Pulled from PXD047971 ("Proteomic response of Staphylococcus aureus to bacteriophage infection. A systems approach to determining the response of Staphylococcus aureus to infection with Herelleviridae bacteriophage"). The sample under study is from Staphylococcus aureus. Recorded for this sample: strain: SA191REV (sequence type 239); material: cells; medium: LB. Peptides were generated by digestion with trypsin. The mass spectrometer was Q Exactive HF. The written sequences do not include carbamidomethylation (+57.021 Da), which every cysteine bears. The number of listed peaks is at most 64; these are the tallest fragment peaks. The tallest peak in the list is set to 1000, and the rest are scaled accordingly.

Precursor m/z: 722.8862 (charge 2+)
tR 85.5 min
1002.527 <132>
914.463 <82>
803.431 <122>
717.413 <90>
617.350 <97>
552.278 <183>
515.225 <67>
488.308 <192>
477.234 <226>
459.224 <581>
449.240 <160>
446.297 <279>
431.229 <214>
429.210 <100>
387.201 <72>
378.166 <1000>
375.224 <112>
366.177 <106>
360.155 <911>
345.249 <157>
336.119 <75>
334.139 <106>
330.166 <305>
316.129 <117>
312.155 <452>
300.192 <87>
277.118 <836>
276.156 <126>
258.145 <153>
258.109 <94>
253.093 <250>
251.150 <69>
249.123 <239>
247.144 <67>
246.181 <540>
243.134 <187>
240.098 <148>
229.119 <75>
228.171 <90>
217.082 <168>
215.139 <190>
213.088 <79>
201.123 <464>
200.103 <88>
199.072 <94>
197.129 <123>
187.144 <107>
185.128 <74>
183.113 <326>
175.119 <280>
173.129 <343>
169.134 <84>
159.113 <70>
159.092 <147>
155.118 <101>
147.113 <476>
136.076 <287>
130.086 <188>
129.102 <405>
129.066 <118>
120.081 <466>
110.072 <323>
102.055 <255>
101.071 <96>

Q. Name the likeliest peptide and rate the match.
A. LSELAQWELVEK (confident, 99%)

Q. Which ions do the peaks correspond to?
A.
147.113	y(1)
201.123	b(2)
312.155	b(3)-H2O
129.102	y(1)-H2O
173.129	a(2)
183.113	b(2)-H2O
330.166	b(3)
102.055	imm(E)
488.308	y(4)
130.086	y(1)-NH3
258.145	y(2)-H2O
159.092	imm(W)
1002.527	y(8)
276.156	y(2)
803.431	y(6)
375.224	y(3)
617.350	y(5)
101.071	imm(Q)
914.463	y(7)-NH3
515.225	int(AQWE)

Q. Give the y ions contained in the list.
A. y1, y2, y3, y4, y5, y6 and y8.

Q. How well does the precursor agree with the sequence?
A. Calculation gives m/z 722.8877, hence an error of -2.1 ppm.